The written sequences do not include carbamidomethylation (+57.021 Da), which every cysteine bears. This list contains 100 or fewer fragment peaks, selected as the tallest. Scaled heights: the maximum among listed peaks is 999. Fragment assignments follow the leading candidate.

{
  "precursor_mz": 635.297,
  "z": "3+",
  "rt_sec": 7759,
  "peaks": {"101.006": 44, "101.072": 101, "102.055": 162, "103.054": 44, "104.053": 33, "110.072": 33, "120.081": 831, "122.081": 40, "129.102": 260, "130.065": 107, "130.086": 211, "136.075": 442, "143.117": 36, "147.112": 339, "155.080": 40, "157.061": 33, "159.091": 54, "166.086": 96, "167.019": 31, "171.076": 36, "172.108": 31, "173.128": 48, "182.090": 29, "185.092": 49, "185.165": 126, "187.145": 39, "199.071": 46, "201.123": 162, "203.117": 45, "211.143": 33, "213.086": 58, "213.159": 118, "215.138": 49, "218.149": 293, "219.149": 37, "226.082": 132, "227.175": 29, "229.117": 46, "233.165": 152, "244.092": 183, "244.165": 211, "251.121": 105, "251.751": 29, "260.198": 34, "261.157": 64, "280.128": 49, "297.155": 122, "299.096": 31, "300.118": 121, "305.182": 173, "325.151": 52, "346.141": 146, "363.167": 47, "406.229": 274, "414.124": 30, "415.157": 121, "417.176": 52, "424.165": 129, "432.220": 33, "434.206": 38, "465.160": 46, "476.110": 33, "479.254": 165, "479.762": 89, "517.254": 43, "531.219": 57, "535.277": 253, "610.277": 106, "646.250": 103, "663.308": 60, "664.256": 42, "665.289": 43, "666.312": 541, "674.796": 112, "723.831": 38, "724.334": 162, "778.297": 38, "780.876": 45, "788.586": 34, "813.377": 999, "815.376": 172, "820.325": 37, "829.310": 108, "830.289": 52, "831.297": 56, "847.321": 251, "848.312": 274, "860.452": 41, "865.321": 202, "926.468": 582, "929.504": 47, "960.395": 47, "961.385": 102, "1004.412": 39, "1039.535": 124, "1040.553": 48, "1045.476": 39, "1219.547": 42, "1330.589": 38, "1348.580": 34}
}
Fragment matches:
147.112 → y1 +K
218.149 → y2 +A
305.182 → y3 +S
406.229 → y4 +T
535.277 → y5 +E
666.312 → y6 +M
813.377 → y7 +F
926.468 → y8 +L
1039.535 → y9 +L
363.167 → b3 +QAY
434.206 → b4 +A
664.256 → b6 +DD
778.297 → b7 +N
865.321 → b8 +S
129.102 → y1-H2O
130.086 → y1-NH3
201.123 → y2-NH3
517.254 → y5-H2O
325.151 → y6-NH3++
182.090 → b2-H2O
346.141 → b3-NH3
417.176 → b4-NH3
531.219 → b5-H2O
646.250 → b6-H2O
847.321 → b8-H2O
848.312 → b8-NH3
960.395 → b9-H2O
961.385 → b9-NH3
101.072 → a1
172.108 → a2
227.175 → int(LL)
233.165 → int(LF-CO)
261.157 → int(LF)
465.160 → int(YADD)
102.055 → imm E
104.053 → imm M
120.081 → imm F
136.075 → imm Y
Best match: QAYADDNSLLFMETSAK
Confidence: near certain
Calculated mass: 1902.8669 Da | Backbone bonds with an ion: 13 of 16 | Measured neutral mass: 1902.869 Da

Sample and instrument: The sample originates from Homo sapiens. Experimental condition: method: Q Exactive, LC-MS/MS. Fragmentation was carried out by HCD.